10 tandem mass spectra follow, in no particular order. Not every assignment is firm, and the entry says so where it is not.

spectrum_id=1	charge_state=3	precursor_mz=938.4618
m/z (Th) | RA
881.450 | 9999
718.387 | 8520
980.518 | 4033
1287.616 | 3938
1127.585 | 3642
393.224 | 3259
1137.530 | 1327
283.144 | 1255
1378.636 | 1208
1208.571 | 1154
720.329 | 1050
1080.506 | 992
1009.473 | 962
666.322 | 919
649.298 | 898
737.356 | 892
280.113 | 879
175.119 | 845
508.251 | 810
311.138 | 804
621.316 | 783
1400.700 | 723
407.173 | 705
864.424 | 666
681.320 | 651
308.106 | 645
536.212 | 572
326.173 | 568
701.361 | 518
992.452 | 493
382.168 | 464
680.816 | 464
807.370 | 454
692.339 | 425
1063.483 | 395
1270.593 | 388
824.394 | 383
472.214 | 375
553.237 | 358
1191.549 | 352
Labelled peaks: 175.12 is y1, 1137.53 is y20++, 1208.57 is y22++, 1270.59 is y24-H2O++
Putative peptide: ALAAAAADPESPEGGC(cam)SLAWRLTHLAR and a sodium ion in place of a proton (+21.982 Da), position not fixed by the fragments (confidence 0.40)

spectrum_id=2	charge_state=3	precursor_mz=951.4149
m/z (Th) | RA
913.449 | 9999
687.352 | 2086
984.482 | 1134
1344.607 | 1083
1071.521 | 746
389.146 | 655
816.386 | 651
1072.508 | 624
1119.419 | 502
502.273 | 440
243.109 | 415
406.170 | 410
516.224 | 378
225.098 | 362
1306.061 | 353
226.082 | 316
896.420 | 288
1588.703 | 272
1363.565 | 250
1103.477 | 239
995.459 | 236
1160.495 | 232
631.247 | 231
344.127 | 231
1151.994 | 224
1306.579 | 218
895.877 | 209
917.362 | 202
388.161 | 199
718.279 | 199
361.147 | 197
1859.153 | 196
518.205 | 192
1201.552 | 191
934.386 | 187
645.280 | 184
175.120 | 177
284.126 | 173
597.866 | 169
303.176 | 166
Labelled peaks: 175.12 is y1, 225.10 is b2-H2O, 226.08 is b2-NH3, 243.11 is b2, 284.13 is internal PEG, 303.18 is y2, 388.16 is b3-H2O, 389.15 is b3-NH3, 406.17 is b3, 502.27 is y4, 516.22 is b4-H2O, 631.25 is b5-NH3, 687.35 is y6, 718.28 is b6-NH3, 816.39 is y7, 896.42 is y8-NH3, 913.45 is y8, 984.48 is y9, 1071.52 is y10, 1119.42 is b10-H2O, 1344.61 is y13
Putative peptide: QNYQNSESGEKNEGSESAPEGQAQQR (confidence 0.90)
Molecular formula: C112H174N38O50 | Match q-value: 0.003 | From protein: Y box protein 1 (Ybx1, A0A8C2LH34) | Organism: Cricetulus griseus | Stretches of unproven order: Q1-N2, Q4-E13, G14-E16, G21-Q22, A23-Q24

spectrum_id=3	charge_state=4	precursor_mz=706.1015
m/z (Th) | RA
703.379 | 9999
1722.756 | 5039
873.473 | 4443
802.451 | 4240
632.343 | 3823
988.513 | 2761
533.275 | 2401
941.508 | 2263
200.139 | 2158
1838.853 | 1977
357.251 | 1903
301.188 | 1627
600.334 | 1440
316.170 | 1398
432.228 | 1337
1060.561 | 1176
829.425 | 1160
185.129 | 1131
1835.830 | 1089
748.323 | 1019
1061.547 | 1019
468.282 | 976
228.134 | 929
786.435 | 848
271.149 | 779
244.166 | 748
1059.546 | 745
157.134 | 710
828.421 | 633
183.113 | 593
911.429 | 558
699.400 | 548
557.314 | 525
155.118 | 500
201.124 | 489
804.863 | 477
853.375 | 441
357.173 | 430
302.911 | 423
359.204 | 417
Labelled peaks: 200.14 is a2, 228.13 is b2, 357.25 is y3, 468.28 is y4-NH3, 600.33 is y5, 699.40 is y6, 786.44 is y7, 873.47 is y8, 1722.76 is b15, 1835.83 is b16, 1838.85 is y16
Putative peptide: NLSDLIDLVPSLC(cam)EDLLSSVDQPLK and a calcium ion in place of two protons (+37.947 Da), position not fixed by the fragments (confidence 0.40)

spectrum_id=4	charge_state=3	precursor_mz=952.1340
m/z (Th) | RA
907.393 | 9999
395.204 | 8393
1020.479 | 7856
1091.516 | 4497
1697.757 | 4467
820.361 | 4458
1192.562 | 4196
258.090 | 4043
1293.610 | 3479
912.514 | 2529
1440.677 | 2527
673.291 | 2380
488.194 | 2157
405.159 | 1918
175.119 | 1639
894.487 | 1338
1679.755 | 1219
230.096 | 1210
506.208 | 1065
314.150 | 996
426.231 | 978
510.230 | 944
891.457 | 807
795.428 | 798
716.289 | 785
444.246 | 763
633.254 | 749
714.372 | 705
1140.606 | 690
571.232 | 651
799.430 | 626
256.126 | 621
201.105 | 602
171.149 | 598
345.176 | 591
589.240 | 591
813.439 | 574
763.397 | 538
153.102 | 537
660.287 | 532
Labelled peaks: 171.15 is a2, 175.12 is y1, 230.10 is internal PC(cam)-CO, 258.09 is internal PC(cam), 345.18 is internal VSTG, 395.20 is y3, 405.16 is internal PC(cam)F, 426.23 is b5-H2O, 444.25 is b5, 506.21 is internal PC(cam)FT, 510.23 is y4, 673.29 is y5, 799.43 is b9, 820.36 is y6, 907.39 is y7, 912.51 is b10, 1020.48 is y8, 1091.52 is y9, 1192.56 is y10, 1293.61 is y11, 1440.68 is y12, 1679.76 is y14-H2O, 1697.76 is y14
Putative peptide: VVSTGVQAGIPM(ox)PC(cam)FTTALSFYDGYR at M+1 (confidence 0.90)
Molecular formula: C128H193N31O39S2 | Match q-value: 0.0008 | Stretches of unproven order: V1-G5, V6-G9, P11-M12, P13-C14, G24-Y25

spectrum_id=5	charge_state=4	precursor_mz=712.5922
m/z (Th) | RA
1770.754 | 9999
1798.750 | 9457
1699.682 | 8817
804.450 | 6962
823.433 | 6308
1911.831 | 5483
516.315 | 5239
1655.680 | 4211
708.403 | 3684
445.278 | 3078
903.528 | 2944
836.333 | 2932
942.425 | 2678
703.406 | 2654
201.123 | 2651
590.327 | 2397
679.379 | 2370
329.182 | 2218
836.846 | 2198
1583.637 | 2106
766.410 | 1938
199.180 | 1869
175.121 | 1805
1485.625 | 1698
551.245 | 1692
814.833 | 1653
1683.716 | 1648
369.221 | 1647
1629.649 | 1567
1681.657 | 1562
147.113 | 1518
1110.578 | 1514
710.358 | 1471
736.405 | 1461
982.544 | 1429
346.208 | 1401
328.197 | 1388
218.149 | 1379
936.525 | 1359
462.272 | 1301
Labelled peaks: 147.11 is y1, 201.12 is y2-NH3, 218.15 is y2, 328.20 is y3-H2O, 329.18 is y3-NH3, 346.21 is y3, 445.28 is y4, 516.32 is y5, 679.38 is y6, 766.41 is y7, 823.43 is y8, 1681.66 is b15-H2O, 1699.68 is b15, 1770.75 is a16, 1798.75 is b16, 1911.83 is b17
Putative peptide: DGILSDEIYC(cam)PPETAVLLGSYAVQAK and a calcium ion in place of two protons (+37.947 Da), position not fixed by the fragments (confidence 0.40)

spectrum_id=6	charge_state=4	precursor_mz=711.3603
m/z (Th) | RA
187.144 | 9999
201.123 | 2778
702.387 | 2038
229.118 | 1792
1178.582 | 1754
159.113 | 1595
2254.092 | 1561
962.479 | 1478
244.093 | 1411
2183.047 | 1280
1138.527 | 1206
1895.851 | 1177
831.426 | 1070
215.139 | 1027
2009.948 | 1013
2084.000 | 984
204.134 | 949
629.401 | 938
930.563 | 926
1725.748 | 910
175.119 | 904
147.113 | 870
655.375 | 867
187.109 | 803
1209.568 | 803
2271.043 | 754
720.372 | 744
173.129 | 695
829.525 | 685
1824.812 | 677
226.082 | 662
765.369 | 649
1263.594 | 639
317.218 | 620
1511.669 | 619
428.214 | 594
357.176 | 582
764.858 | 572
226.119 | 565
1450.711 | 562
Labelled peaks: 147.11 is y1, 187.14 is a2, 215.14 is b2, 1178.58 is y10, 2084.00 is y18, 2183.05 is y19, 2254.09 is y20
Putative peptide: TISSSLAVVDLIDAIQPGC(cam)INYDLVK + a calcium ion in place of two protons (+37.947 Da) (site open) (confidence 0.40)

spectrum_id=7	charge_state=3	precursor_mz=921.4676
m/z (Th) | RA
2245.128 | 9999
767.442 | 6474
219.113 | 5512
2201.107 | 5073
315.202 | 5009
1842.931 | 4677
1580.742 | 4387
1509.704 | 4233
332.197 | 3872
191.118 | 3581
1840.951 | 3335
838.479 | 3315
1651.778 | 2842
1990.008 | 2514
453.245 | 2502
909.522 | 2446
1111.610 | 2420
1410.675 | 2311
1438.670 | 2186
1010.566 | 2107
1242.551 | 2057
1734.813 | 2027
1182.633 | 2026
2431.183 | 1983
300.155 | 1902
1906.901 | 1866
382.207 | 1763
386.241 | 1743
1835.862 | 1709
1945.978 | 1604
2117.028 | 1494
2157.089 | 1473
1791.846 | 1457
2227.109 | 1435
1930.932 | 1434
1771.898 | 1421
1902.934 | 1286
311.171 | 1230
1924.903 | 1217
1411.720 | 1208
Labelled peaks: none
Putative peptide: none found

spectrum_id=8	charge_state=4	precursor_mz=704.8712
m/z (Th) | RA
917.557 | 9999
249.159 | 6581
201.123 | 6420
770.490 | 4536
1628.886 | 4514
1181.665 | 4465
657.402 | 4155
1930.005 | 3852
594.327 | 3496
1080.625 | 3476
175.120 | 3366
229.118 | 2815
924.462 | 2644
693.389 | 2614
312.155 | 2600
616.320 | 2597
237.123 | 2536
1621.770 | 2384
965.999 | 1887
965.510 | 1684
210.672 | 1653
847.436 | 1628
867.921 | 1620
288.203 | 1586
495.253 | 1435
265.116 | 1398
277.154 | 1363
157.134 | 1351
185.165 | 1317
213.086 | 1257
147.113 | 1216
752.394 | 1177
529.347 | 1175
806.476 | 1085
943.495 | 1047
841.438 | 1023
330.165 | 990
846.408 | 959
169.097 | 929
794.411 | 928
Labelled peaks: 147.11 is y1, 249.16 is a2, 277.15 is b2, 495.25 is internal PPATQ, 594.33 is internal PPATQV, 847.44 is y23+++, 867.92 is y15++, 924.46 is y16++, 1621.77 is y14
Putative peptide: YLPPATQVVLISATLPHEILEMTNK, carrying a calcium ion in place of two protons (+37.947 Da) at an undetermined site (confidence 0.40)

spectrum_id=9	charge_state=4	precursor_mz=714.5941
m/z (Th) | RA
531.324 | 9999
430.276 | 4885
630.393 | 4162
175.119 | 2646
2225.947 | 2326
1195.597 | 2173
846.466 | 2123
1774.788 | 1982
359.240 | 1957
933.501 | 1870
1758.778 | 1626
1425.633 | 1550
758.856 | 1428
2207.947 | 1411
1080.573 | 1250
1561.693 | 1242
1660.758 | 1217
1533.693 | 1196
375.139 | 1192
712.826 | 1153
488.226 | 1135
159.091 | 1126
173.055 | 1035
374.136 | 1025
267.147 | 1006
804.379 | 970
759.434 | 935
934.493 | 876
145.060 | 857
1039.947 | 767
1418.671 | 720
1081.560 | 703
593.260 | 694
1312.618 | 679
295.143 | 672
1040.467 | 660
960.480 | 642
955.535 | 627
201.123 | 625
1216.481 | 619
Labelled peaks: 145.06 is a2, 173.06 is b2, 175.12 is y1, 201.12 is internal VT, 359.24 is y3, 430.28 is y4, 531.32 is y5, 630.39 is y6, 759.43 is y7, 804.38 is b8, 846.47 is y8, 933.50 is y9, 1039.95 is b20-H2O++, 1080.57 is y10, 1195.60 is y11, 1533.69 is a15, 1561.69 is b15, 1660.76 is b16, 1758.78 is b17-NH3, 2207.95 is b21-H2O, 2225.95 is b21
Putative peptide: DGSGFLINLIDSPGHVDFSSEVTAALR + a calcium ion in place of two protons (+37.947 Da) (site open) (confidence 0.90)

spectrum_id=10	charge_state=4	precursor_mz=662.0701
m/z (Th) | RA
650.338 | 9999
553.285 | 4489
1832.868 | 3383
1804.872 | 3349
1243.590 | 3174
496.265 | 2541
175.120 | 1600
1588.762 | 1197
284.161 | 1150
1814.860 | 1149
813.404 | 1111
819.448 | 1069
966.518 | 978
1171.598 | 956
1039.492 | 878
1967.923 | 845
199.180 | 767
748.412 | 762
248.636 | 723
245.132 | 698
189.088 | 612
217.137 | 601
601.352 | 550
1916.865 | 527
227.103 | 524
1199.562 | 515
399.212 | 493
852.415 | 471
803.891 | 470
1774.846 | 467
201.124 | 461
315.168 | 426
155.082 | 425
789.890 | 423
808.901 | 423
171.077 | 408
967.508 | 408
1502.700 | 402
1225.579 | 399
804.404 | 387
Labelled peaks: 155.08 is internal PG, 171.08 is b2-H2O, 175.12 is y1, 189.09 is b2, 201.12 is internal SL, 227.10 is internal PE, 248.64 is y4++, 284.16 is b3-H2O, 315.17 is internal INS, 399.21 is y3, 496.27 is y4, 553.29 is y5, 650.34 is y6, 813.40 is y7, 1039.49 is y9, 1225.58 is b11-H2O, 1243.59 is b11, 1502.70 is b13-NH3, 1588.76 is b14-H2O, 1804.87 is a16, 1814.86 is b16-H2O, 1832.87 is b16, 1916.87 is y16
Putative peptide: STLINSLFLTDLYSPEYPGPSHR with a calcium ion in place of two protons (+37.947 Da) (unlocalised) (confidence 0.40)

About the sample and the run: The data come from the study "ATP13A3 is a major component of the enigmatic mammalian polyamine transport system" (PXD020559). In terms of species, the sample is from Cricetulus griseus. Proteins were proteolysed with trypsin. The spectra were recorded on Q Exactive HF. The peak lists were processed by MaxQuant, which moves fragments of known charge to their 1+ m/z.